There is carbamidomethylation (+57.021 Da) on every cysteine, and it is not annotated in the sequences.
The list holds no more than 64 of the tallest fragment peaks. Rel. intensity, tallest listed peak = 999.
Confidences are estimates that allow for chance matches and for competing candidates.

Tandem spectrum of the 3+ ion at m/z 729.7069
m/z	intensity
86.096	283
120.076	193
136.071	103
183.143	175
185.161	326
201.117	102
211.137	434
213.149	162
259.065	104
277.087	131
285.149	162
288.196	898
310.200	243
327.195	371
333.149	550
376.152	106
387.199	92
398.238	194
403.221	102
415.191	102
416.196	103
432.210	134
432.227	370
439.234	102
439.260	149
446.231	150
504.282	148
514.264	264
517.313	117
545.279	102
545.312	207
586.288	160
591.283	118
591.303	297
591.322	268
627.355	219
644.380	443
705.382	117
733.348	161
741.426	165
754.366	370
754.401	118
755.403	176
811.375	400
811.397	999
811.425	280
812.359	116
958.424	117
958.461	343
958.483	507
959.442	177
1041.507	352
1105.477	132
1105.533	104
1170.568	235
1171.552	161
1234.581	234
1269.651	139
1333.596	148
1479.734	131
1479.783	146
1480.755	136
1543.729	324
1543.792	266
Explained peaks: 504.282 y4+, 591.303 y5+, 754.366 y6+, 811.397 y7+, 958.461 y8+, 1105.477 y9+, 1333.596 y11+, 1543.729 y13+, 398.238 b4+, 545.312 b5+, 644.380 b6+, 741.426 b7+, 1479.734 y13-CH4SO+, 627.355 b6-NH3+, 185.161 a2+, 517.313 a5+, 376.152 VEM(ox) internal, 586.288 PLVEM(ox) internal, 86.096 immonium L/I
Rank 1: IVNAFVPLVEM(ox)FGYSTDLR
Match confidence: 99%
Formula: C101H155N23O29S
Calculated monoisotopic mass: 2186.1082 Da
Precursor mass error: -4.3 ppm
Bond coverage: 11 of 18
Source protein: Elongation factor G (fusA, P56002)
Protein positions: 641-659
Protein's organism: Helicobacter pylori
Neutral mass: 2186.099 Da

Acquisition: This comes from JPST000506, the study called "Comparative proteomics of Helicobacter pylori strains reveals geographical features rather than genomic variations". Sample details: organism: Helicobacter pylori. Digestion protease: trypsin.